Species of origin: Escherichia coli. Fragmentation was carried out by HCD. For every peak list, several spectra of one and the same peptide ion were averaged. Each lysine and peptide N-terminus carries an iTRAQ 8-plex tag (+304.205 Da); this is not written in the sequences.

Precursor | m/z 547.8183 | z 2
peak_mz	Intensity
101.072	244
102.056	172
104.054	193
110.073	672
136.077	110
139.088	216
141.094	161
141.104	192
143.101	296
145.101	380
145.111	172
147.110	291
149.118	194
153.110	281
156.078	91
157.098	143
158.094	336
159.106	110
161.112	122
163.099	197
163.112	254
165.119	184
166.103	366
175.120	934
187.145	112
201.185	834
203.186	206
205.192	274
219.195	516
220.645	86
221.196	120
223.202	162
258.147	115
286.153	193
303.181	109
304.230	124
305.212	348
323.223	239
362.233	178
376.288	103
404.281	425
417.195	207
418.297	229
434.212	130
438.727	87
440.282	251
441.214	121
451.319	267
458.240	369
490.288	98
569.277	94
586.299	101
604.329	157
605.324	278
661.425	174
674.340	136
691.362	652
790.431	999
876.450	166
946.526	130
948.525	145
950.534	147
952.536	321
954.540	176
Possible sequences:
1. VSGIMGAR - very strong, 99%
Matched intensity: 26%
Protein: RNA polymerase-associated protein RapA (rapA, P60240)
Residues the ladder does not order: G3-I4, G6-A7
Identified fragments: 175.120 y_1, 691.362 y_7, 404.281 b_1, 305.212 intact tag, 158.094 y_1-NH3, 417.195 y_4-NH3, 286.153 y_3-NH3, 104.054 imm(M), 661.425 b_4, 604.329 y_6, 674.340 y_7-NH3, 258.147 internal-SGI, 303.181 y_3, 376.288 a_1